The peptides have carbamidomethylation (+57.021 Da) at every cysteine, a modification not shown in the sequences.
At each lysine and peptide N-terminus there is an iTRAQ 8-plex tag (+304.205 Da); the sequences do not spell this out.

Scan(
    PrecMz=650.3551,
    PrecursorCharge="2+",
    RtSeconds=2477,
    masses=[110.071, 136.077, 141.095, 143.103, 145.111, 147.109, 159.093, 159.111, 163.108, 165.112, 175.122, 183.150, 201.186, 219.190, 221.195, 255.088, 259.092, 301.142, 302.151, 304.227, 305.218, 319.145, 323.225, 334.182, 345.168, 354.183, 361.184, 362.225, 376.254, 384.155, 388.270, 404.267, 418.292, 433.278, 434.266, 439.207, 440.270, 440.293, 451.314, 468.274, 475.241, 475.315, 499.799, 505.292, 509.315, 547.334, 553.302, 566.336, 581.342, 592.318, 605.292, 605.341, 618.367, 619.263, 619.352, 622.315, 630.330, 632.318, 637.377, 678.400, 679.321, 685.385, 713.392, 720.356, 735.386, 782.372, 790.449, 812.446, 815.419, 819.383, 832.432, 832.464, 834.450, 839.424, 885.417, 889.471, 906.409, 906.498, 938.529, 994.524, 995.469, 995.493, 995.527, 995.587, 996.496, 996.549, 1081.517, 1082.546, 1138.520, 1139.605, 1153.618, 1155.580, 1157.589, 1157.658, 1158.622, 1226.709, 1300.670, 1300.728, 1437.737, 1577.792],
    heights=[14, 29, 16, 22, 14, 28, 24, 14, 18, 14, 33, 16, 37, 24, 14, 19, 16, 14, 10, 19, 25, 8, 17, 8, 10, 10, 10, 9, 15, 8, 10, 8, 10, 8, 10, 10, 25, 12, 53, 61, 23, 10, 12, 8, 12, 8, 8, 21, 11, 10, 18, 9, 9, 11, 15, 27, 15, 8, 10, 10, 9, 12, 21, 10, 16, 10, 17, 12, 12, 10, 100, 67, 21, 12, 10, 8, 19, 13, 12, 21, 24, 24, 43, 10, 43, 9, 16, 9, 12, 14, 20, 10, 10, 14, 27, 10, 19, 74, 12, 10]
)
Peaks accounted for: y1 +R at 175.122; y4 +GGW at 475.241; y5 +F at 622.315; y6 +L at 735.386; y7 +P at 832.432; b1 +Y at 468.274; b3 +PL at 678.400; y5-NH3 at 605.292; y7-NH3 at 815.419; imm. Y at 136.077; imm. W at 159.093
Proposed peptide: YPLFGGWR
How sure: high, 95%
Elemental formula: C57[13C]7H90N15[15N]O13
Calculated monoisotopic mass: 1298.7078 Da
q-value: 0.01
Order not shown by the fragments: G5-W7

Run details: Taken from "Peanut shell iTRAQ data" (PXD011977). Taxon: Arachis hypogaea. Sample conditions: run type: fraction series; material: shell; extract: high-pH reversed-phase peptide fraction; itraq channels: mixed treatment conditions. Protease used: trypsin. The spectra were recorded on TripleTOF 5600.